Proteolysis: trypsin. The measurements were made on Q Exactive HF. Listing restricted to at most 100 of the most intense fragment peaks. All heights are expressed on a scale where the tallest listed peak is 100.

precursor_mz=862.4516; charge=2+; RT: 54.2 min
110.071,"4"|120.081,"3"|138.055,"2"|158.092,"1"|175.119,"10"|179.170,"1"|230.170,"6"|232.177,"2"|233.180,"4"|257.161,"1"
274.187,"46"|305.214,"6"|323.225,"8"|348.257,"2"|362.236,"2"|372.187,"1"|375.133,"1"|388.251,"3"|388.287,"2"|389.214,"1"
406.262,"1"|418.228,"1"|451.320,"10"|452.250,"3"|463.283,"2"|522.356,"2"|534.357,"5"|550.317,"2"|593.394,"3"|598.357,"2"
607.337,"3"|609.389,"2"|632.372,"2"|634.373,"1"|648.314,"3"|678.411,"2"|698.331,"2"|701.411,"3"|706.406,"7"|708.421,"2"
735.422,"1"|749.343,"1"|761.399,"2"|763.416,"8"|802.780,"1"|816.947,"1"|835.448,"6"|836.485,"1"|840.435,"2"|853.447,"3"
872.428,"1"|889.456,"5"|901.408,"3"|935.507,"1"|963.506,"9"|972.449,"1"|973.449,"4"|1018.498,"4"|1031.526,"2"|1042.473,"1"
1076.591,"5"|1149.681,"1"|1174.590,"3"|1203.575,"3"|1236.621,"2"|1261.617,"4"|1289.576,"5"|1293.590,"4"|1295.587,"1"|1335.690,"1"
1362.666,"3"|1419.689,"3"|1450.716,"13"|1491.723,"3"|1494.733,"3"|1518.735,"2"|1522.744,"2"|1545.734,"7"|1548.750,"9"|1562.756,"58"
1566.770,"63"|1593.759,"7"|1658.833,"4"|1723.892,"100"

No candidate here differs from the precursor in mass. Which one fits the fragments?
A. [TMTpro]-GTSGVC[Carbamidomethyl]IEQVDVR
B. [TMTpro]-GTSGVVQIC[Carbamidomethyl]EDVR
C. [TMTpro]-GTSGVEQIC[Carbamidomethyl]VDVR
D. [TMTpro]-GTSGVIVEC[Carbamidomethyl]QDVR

[TMTpro]-GTSGVEQIC[Carbamidomethyl]VDVR, listed as C.

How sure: 0.99
Identified fragments:
158.092 y1-NH3+
175.119 y1+
257.161 y2-NH3+
274.187 y2+
305.214 tag ion
362.236 b1+
372.187 y3-NH3+
375.133 internal C[Carbamidomethyl]VD
389.214 y3+
463.283 b2+
550.317 b3+
607.337 b4+
648.314 y5+
678.411 a5+
706.406 b5+
761.399 y6+
835.448 b6+
853.447 p-H2O++
872.428 y7-NH3+
889.456 y7+
935.507 a7+
963.506 b7+
1018.498 y8+
1076.591 b8+
1174.590 y10+
1236.621 b9+
1261.617 y11+
1335.690 b10+
1362.666 y12+
1450.716 b11+
1723.892 p+